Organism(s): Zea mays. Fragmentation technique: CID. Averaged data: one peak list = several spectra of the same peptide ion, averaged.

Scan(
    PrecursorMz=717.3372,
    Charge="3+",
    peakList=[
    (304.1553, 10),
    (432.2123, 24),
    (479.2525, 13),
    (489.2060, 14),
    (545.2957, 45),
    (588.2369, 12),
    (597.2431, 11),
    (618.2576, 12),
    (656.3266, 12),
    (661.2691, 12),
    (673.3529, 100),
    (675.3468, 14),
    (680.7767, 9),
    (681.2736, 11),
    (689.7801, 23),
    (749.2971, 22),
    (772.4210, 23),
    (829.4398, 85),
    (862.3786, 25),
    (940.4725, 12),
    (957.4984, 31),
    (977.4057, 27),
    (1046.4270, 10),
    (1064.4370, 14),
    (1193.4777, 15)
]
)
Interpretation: AFHFDMLDSEQGVQLQER
P(correct): 0.99
Close rivals: -
Modifications: none
Share of listed intensity explained: 98%
Bonds covered: 12 of 17
Order not shown by the fragments: A1-D5, E17-R18
Peaks accounted for: y2 (304.1553), y3 (432.2123), y4 (545.2957), y5 (673.3529), y6 (772.4210), y7 (829.4398), y8 (957.4984), y8²⁺ (479.2525), b5 (618.2576), b6 (749.2971), b7 (862.3786), b8 (977.4057), b8²⁺ (489.2060), b9 (1064.4370), b10 (1193.4777), b10²⁺ (597.2431), b11²⁺ (661.2691), b12²⁺ (689.7801), y5-NH3 (656.3266), y8-NH3 (940.4725), b9-H2O (1046.4270), b10-H2O²⁺ (588.2369), b12-H2O²⁺ (680.7767), b12-NH3²⁺ (681.2736)